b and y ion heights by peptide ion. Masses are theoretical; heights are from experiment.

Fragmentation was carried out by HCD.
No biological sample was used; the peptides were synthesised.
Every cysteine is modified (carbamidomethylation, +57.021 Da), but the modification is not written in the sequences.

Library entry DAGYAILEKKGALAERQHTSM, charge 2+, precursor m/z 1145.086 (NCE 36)
187.071 21 b2
237.090 1 y2
244.093 62 b3
338.138 2 y3
407.156 68 b4
478.193 100 b5
591.277 24 b6
603.255 3 y5
664.841 3 y12 2+
704.361 3 b7
728.888 7 y13 2+
759.357 24 y6
793.409 3 y14 2+
849.951 4 y15 2+
888.399 8 y7
906.493 2 y16 2+
959.436 13 y8
1070.561 3 b20 2+
1072.520 11 y9
1087.573 2 y20 2+
1089.594 2 b10
1143.557 9 y10
1146.615 2 b11

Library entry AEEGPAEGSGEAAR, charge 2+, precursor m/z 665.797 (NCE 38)
175.119 20 y1
201.087 43 b2
246.156 4 y2
317.193 14 y3
387.151 4 b4
472.725 18 y10 2+
503.257 12 y5
590.289 16 y6
630.279 4 y13 2+
647.311 100 y7
776.353 49 y8
847.390 32 y9
944.443 41 y10
1001.465 43 y11
1130.507 11 y12

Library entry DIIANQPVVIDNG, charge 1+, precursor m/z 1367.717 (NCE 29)
229.118 19 b2
342.202 39 b3
413.239 19 b4
527.282 24 b5
655.341 72 b6
713.383 100 y7
851.462 12 b8
950.531 15 b9

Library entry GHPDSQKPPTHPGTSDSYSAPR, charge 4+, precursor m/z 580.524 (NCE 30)
175.119 7 y1
195.088 100 b2
272.172 13 y2
297.156 6 y5 2+
343.209 16 y3
375.680 2 b7 2+
407.167 7 b4
424.206 3 b8 2+
430.241 66 y4
459.213 2 y13 3+
494.199 4 b5
523.257 7 b10 2+
523.915 13 y15 3+
547.253 10 b16 3+
569.262 50 y11 2+
576.264 20 b17 3+
591.786 23 b11 2+
593.304 23 y5
622.258 15 b6
638.310 15 y18 3+
640.313 3 b12 2+
680.336 21 y6
688.315 3 y13 2+
709.003 82 y20 3+
736.842 16 y14 2+
750.353 9 b7
785.368 82 y15 2+
795.363 7 y7
820.377 11 b16 2+
863.893 19 b17 2+
882.395 6 y8
956.961 4 y18 2+
983.443 7 y9
1040.464 5 y10
1137.517 10 y11

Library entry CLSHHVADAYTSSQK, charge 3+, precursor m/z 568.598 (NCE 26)
147.113 26 y1
225.121 11 y4 2+
274.122 17 b2
318.140 23 b5 2+
357.177 11 y6 2+
367.674 61 b6 2+
403.192 52 b7 2+
449.235 24 y4
460.706 95 b8 2+
496.224 89 b9 2+
498.213 11 b4
550.283 80 y5
577.756 22 b10 2+
603.791 34 y11 2+
635.272 55 b5
672.321 11 y12 2+
713.346 59 y6
715.837 100 y13 2+
772.379 11 y14 2+
784.384 40 y7
899.411 68 y8
920.404 9 b8
970.448 69 y9
991.441 21 b9
1069.516 9 y10
1154.505 9 b10

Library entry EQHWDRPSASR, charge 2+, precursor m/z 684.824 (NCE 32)
175.119 46 y1
258.108 7 b2
262.151 5 y2
337.191 21 y6 2+
395.167 46 b3
487.744 6 y8 2+
517.273 77 y5
556.273 31 y9 2+
581.247 7 b4
597.768 6 b10 2+
620.302 97 y10 2+
673.374 100 y6
696.274 65 b5
788.401 8 y7
852.375 15 b6
1194.529 21 b10

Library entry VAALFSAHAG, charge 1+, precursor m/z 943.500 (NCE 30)
171.113 6 b2
242.150 37 b3
284.135 100 y3
355.172 25 y4
355.234 20 b4
442.204 40 y5
502.302 8 b5
589.273 23 y6
660.372 15 b7
702.357 5 y7
773.394 11 y8
797.430 57 b8
844.431 6 y9
868.468 41 b9

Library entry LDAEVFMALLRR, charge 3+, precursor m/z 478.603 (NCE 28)
175.119 4 y1
229.118 16 b2
279.198 1 y4 2+
300.155 3 b3
314.716 1 y5 2+
331.220 1 y2
380.237 2 y6 2+
429.198 1 b4
444.304 1 y3
453.771 13 y7 2+
503.305 24 y8 2+
557.388 1 y4
567.826 18 y9 2+
603.345 100 y10 2+
628.425 1 y5
660.858 99 y11 2+
759.466 1 y6
906.534 1 y7

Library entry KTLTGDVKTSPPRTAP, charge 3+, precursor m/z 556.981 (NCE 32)
116.071 36 y1
187.108 5 y2
230.150 11 b2
319.685 42 y6 2+
343.234 5 b3
472.774 7 b9 2+
477.772 17 y9 2+
516.290 10 b10 2+
527.306 35 y10 2+
541.309 20 y5
564.817 3 b11 2+
613.330 12 y12 2+
613.343 12 b12 2+
616.330 41 b6
638.362 88 y6
663.854 31 y13 2+
715.398 33 b7
720.396 43 y14 2+
725.394 67 y7
770.920 66 y15 2+
777.436 8 b15 2+
826.442 100 y8
843.493 9 b8
954.537 12 y9
1053.605 4 y10

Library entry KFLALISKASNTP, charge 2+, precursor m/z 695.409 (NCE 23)
116.071 13 y1
217.118 8 y2
276.171 10 b2
389.255 10 b3
418.193 1 y4
460.292 16 b4
489.230 2 y5
573.376 28 b5
587.353 5 b11 2+
617.325 7 y6
637.877 100 b12 2+
704.357 23 y7
773.492 6 b7
817.441 19 y8
901.587 4 b8
930.525 12 y9
972.624 4 b9
1001.563 12 y10
1059.656 2 b10
1114.647 11 y11
1173.699 4 b11
1261.715 6 y12
1274.747 6 b12

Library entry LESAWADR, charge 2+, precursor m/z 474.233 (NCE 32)
175.119 19 y1
243.134 26 b2
274.135 1 y4 2+
290.146 3 y2
309.653 1 y5 2+
330.166 4 b3
361.183 14 y3
401.203 1 b4
547.262 24 y4
587.282 1 b5
618.299 14 y5
705.331 100 y6
834.374 22 y7

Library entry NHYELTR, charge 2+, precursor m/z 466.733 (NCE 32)
175.119 13 y1
252.109 43 b2
276.167 4 y2
389.251 13 y3
409.711 40 y6 2+
415.172 4 b3
518.293 39 y4
544.215 2 b4
657.299 1 b5
681.357 100 y5
818.416 2 y6